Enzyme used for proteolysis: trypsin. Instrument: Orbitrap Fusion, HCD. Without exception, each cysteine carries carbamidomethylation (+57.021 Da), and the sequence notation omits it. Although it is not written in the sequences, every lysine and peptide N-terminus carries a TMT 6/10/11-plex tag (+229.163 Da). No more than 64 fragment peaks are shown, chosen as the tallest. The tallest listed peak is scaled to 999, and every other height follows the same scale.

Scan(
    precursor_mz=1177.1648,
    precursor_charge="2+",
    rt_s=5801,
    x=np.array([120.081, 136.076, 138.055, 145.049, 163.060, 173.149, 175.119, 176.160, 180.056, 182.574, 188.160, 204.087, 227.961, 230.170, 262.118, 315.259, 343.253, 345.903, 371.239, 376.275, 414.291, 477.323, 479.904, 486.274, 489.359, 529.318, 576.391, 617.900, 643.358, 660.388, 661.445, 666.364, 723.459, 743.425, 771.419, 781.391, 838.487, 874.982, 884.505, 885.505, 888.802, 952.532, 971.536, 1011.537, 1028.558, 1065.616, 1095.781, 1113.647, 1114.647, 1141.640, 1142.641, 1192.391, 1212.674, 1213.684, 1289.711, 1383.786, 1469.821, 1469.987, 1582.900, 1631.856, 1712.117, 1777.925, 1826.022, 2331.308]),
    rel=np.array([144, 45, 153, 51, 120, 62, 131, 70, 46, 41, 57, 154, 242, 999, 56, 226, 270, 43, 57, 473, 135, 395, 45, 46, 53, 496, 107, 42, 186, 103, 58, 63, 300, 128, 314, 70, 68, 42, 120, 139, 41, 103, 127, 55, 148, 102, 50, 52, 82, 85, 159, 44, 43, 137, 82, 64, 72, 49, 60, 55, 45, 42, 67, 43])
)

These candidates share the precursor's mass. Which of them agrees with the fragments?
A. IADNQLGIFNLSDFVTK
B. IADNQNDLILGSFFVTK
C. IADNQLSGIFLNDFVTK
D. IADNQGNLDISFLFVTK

It's C: IADNQLSGIFLNDFVTK. The b and y ion matches total 14 for A, 11 for B, 20 for C and 11 for D.

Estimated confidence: 99%
Fragment matches:
- y1, 376.28
- y2, 477.32
- y3, 576.39
- y4, 723.46
- y5, 838.49
- y6, 952.53
- y7, 1065.62
- y8, 1212.67
- y11, 1469.82
- y12, 1582.90
- b1, 343.25
- b2, 414.29
- b3, 529.32
- b4, 643.36
- b5, 771.42
- b6, 884.51
- b7, 971.54
- b8, 1028.56
- b9, 1141.64
- b14, 1777.93
- b8-17, 1011.54
- b11-18, 1383.79
- a1, 315.26
- a5, 743.43
- a9, 1113.65
- immonium F, 120.08
- tag ion, 230.17